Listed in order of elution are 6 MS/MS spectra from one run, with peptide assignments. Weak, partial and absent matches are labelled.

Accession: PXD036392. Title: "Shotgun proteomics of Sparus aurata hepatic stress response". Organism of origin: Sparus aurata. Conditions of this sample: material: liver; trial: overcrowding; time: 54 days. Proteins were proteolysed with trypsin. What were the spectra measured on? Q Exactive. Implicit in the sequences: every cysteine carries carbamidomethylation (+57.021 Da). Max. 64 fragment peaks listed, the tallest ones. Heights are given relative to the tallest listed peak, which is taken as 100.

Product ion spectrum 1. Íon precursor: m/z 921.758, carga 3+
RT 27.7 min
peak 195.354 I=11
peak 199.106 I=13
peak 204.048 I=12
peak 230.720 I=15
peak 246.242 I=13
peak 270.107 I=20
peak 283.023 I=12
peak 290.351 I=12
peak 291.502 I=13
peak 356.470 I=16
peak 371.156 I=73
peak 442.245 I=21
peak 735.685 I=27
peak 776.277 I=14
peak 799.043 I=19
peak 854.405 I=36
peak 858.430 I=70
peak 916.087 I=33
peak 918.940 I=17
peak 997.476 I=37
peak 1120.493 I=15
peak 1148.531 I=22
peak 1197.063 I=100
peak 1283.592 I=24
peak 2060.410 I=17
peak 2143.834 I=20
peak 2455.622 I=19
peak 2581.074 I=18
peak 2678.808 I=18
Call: TPGDPSSQSAQPVSETTGSRTEEATSR - about even, 60% / anything else - about even, 40%
Labelled peaks:
  854.405 y16++
  997.476 y19++
  1148.531 y22++
  1197.063 y23++
  199.106 b2
  371.156 b4
  916.087 p-NH3+++
  270.107 PGD internal

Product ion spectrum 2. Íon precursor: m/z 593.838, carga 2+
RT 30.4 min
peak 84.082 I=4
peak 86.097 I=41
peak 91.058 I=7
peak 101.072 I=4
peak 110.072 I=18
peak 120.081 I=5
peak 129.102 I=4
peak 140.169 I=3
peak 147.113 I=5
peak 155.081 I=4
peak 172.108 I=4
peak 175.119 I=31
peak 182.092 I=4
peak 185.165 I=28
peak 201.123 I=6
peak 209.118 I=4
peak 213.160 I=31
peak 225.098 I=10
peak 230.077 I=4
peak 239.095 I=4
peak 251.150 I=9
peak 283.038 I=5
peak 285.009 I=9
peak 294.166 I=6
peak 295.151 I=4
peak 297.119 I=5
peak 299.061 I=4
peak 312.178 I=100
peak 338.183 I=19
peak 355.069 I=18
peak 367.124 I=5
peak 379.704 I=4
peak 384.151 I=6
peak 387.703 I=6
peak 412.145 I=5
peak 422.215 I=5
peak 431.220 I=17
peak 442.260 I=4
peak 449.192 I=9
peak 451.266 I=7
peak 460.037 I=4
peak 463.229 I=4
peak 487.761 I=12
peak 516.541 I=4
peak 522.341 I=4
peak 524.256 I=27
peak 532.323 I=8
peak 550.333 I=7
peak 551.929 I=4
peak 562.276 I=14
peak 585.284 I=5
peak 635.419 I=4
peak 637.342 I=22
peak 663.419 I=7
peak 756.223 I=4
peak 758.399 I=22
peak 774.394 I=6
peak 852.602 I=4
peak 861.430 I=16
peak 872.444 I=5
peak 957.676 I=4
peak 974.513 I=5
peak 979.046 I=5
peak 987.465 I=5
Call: VLISHLPDHR - almost certain, 99%
Modified residues: none
Elemental formula: C53H87N17O14
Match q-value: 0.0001
Labelled peaks:
  175.119 y1
  312.178 y2
  524.256 y4
  637.342 y5
  774.394 y6
  387.703 y6++
  861.430 y7
  431.220 y7++
  974.513 y8
  487.761 y8++
  213.160 b2
  550.333 b5
  663.419 b6
  294.166 y2-H2O
  295.151 y2-NH3
  422.215 y7-H2O++
  532.323 b5-H2O
  185.165 a2
  522.341 a5
  635.419 a6
  201.123 IS internal
  225.098 SH internal
  251.150 HL internal
  338.183 ISH internal
  451.266 LISH internal
  463.229 HLPD internal
  86.097 Imm-L/I
  110.072 Imm-H

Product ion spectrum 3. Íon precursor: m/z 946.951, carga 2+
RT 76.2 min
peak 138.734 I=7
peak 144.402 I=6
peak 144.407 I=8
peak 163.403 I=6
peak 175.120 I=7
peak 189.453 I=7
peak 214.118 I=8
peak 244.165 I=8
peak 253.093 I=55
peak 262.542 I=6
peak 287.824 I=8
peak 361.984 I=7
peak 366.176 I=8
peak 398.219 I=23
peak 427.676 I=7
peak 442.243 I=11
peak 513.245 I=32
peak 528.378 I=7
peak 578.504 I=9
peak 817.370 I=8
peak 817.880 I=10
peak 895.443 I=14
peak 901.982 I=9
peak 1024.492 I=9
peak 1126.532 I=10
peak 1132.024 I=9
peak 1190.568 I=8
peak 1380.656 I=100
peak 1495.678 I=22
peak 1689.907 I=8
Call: FLHDPSATEGYVGCALR - highly likely, 90%
Modified residues: only the fixed ones
Elemental formula: C83H125N23O26S
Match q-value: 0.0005
Labelled peaks:
  175.120 y1
  895.443 y8
  1024.492 y9
  1380.656 y13
  1495.678 y14
  398.219 b3
  513.245 b4
  253.093 HD internal
  366.176 LHD internal

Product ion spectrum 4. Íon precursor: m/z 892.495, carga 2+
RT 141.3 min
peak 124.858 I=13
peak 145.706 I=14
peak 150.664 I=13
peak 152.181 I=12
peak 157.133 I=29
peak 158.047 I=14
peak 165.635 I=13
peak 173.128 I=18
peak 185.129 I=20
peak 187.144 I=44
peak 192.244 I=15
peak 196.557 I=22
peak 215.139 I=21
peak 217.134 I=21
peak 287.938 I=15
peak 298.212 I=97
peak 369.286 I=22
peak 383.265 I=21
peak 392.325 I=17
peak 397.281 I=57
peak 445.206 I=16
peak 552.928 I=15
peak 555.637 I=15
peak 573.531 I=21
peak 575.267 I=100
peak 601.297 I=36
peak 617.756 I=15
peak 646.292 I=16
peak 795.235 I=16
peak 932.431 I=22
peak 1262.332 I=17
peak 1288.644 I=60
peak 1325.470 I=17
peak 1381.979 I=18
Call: ALIVVPFAEGVIPDESK - highly likely, 90%
Modified residues: none
Elemental formula: C83H134N18O25
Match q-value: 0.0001
Labelled peaks:
  575.267 y5
  1288.644 y12
  185.129 b2
  298.212 b3
  397.281 b4
  157.133 a2
  369.286 a4
  445.206 PFAE internal
  601.297 PFAEGV internal

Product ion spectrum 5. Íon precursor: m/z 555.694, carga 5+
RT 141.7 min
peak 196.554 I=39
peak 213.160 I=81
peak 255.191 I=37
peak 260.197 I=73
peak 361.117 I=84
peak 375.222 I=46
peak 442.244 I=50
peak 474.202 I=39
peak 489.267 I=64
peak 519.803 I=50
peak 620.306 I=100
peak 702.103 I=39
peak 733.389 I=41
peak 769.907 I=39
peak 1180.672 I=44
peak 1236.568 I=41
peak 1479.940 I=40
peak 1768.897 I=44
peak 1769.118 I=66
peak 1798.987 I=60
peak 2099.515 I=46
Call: VLAAGGRPIIGHLHPEMYEIMNDIK - highly likely, 90%
Modified residues: none
Elemental formula: C124H200N34O34S2
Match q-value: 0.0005
Labelled peaks:
  260.197 y2
  375.222 y3
  489.267 y4
  620.306 y5
  733.389 y6
  213.160 b2
  361.117 MND internal
  474.202 IMND internal

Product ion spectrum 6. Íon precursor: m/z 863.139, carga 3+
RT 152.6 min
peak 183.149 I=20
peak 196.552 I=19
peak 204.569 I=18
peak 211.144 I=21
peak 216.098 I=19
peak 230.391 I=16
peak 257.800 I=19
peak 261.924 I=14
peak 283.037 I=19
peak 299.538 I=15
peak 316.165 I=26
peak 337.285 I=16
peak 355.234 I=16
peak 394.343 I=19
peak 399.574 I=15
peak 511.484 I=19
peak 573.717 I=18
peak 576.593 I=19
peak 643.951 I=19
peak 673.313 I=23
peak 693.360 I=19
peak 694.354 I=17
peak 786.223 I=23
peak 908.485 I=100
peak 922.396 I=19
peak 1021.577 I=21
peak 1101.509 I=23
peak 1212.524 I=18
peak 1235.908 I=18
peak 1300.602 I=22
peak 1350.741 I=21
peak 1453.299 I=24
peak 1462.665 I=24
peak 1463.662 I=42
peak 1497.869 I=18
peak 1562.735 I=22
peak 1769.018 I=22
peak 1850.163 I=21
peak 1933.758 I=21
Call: NTESQIIQLPLIESLPAFLEGFK - about even, 60% / anything else - about even, 40%
Labelled peaks:
  908.485 y8
  1021.577 y9
  216.098 b2
  673.313 b6
  316.165 PAF internal
  355.234 QII internal